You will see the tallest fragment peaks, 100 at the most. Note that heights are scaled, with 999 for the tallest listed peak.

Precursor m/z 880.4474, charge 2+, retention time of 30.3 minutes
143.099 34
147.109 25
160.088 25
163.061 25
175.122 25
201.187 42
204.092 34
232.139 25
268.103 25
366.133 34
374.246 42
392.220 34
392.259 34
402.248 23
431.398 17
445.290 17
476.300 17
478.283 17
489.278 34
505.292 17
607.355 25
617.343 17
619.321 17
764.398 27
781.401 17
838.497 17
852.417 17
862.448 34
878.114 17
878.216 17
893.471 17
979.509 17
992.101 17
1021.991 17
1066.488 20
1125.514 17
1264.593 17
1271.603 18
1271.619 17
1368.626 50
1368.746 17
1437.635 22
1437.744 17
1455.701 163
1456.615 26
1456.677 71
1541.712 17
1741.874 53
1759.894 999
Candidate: [iTRAQ8plex]-SSQSSSQQFSGIGR (confidence 90%)
Monoisotopic mass: 1758.8803 Da; Precursor error: -0.1 ppm; Matched intensity: 54%; Protein match: Probable ATP-dependent RNA helicase DDX17 (DDX17, Q92841); Precursor neutral mass: 1758.880 Da
Labelled peaks: 175.122 = y1, 232.139 = y2, 402.248 = y4, 489.278 = y5, 619.321 = y6-NH3, 764.398 = y7, 781.401 = b5, 979.509 = y9, 1264.593 = y12-NH3, 1271.619 = b9, 1368.626 = y13, 1759.894 = p

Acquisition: Organism(s): Homo sapiens. Experimental condition: strain: Calu-3; material: cells. Proteins were proteolysed with trypsin. Instrument: TripleTOF 5600.